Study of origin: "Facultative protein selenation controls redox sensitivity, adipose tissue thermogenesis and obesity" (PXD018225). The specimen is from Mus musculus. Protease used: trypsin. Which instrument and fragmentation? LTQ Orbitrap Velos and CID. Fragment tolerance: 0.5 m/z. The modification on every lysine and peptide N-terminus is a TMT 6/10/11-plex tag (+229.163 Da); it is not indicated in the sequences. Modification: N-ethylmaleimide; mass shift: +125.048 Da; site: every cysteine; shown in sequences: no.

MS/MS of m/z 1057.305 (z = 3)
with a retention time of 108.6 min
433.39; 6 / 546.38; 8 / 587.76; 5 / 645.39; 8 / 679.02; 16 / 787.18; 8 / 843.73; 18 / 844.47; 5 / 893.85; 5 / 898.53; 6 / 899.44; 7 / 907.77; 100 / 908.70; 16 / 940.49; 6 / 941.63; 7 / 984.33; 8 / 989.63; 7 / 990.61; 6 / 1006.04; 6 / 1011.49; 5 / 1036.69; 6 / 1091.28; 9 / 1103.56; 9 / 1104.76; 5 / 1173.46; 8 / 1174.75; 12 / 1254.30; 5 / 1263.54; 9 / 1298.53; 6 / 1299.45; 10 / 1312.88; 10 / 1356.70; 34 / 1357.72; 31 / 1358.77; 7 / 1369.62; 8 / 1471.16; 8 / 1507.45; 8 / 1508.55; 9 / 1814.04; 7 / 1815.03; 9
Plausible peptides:
1. MTLELKPLSTLQPGVNSGTVVLGK, 0.99
Modified residues: only the fixed ones; Formula: C134[13C]12H252N31[15N]3O40S; Matched intensity: 71%; Backbone bonds with an ion: 10 of 23; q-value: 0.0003; Protein match: Tetratricopeptide repeat protein 5 (Ttc5, Q99LG4); Location: 317-340; Observed mass: 3168.893 Da; Order not fixed by the main ion series: M1-L3, E4-K6, P7-T10, P13-V15, S17-V20, G23-K24
Identified fragments: b12++ (907.77) | y12 (1356.70) | y12 isotope (1357.72) | b11++ (843.73) | y12++ (679.02) | b6 (1174.75) | b21++ (1312.88) | y9 (1103.56) | b16++ (1091.28) | b20++ (1263.54) | b12 isotope (1815.03) | y4 (645.39) | y3 (546.38) | b10++ (787.18) | b22++ (1369.62) | y8 (989.63) | b12 (1814.04) | y2 (433.39) | y21++ (1298.53) | b12-H2O++ (898.53) | b6++ (587.76) | b20-H2O++ (1254.30)